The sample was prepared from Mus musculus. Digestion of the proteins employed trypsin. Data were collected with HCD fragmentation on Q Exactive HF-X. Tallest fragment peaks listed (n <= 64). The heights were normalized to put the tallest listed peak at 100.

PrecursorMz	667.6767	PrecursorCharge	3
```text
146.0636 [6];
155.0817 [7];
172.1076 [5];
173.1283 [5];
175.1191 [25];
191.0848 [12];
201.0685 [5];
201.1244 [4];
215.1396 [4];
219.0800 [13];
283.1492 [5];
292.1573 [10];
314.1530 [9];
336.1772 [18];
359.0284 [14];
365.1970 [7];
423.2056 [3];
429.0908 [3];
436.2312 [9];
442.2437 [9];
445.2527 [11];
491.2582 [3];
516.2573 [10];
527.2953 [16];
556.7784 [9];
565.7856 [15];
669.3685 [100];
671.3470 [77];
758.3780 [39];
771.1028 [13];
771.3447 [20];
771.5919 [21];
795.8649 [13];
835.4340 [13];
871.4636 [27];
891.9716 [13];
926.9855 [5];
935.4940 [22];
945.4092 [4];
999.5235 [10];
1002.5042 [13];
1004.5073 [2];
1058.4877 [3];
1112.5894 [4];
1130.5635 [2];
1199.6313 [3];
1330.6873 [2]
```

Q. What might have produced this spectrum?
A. MSLQEREKQLSPEAQAR [very high]

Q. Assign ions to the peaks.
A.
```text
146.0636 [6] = ?;
155.0817 [7] = ?;
172.1076 [5] = ?;
173.1283 [5] = int. SL-CO;
175.1191 [25] = y1;
191.0848 [12] = a2;
201.0685 [5] = b2-H2O;
201.1244 [4] = int. SL;
215.1396 [4] = ?;
219.0800 [13] = b2;
283.1492 [5] = ?;
292.1573 [10] = ?;
314.1530 [9] = b3-H2O;
336.1772 [18] = y6²⁺;
359.0284 [14] = ?;
365.1970 [7] = ?;
423.2056 [3] = ?;
429.0908 [3] = ?;
436.2312 [9] = y8²⁺;
442.2437 [9] = ?;
445.2527 [11] = y4;
491.2582 [3] = y9-H2O²⁺;
516.2573 [10] = ?;
527.2953 [16] = int. LQER;
556.7784 [9] = b9-H2O²⁺;
565.7856 [15] = b9²⁺;
669.3685 [100] = ?;
671.3470 [77] = y6;
758.3780 [39] = y7;
771.1028 [13] = ?;
771.3447 [20] = ?;
771.5919 [21] = ?;
795.8649 [13] = ?;
835.4340 [13] = y14²⁺;
871.4636 [27] = y8;
891.9716 [13] = y15²⁺;
926.9855 [5] = y16-NH3²⁺;
935.4940 [22] = y16²⁺;
945.4092 [4] = ?;
999.5235 [10] = y9;
1002.5042 [13] = b8;
1004.5073 [2] = ?;
1058.4877 [3] = ?;
1112.5894 [4] = ?;
1130.5635 [2] = b9;
1199.6313 [3] = ?;
1330.6873 [2] = b11
```

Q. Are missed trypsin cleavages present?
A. 2 altogether: after R6 and K8.

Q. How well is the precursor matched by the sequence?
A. Using the theoretical m/z of 667.6776, one obtains an error of -1.3 ppm.

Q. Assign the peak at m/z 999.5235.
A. The peak at m/z 999.5235 is the ion y9, which here means the last 9 residues (QLSPEAQAR), charge 1+.

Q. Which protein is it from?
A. PHD finger protein 14 (Phf14, Q9D4H9), residues 513 to 529.